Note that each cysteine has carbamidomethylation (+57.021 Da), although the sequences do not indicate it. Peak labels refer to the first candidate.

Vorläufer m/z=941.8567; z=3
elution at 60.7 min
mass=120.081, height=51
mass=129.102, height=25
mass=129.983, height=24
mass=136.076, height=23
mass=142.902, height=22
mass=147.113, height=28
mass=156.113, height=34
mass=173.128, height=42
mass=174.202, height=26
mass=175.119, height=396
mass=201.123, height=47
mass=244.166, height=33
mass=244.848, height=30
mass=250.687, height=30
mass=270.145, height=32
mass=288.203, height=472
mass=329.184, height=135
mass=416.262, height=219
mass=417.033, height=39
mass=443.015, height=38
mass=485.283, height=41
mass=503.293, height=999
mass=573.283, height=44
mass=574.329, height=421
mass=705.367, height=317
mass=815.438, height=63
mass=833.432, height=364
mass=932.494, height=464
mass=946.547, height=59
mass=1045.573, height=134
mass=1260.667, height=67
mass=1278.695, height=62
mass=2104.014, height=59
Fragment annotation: 175.119 = y1, 288.203 = y2, 416.262 = y3, 503.293 = y4, 574.329 = y5, 705.367 = y6, 833.432 = y7, 932.494 = y8, 1045.573 = y9, 1260.667 = y11, 201.123 = b2, 485.283 = y4-H2O, 173.128 = a2, 329.184 = internal-ISQ, 136.076 = immonium Y
Assignment: SILTQPHLYSPVLISQLVQMASQLR at M+1 (fairly high, 85%)
Molecular formula: C127H212N34O36S
Taxon: Homo sapiens
Precursor neutral mass: 2822.548 Da (M+1 peak)
Residues the ladder does not order: S1-I2, L3-I14, S15-Q16

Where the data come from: Sample origin: Homo sapiens. Proteins were proteolysed with trypsin. Fragmentation method: HCD.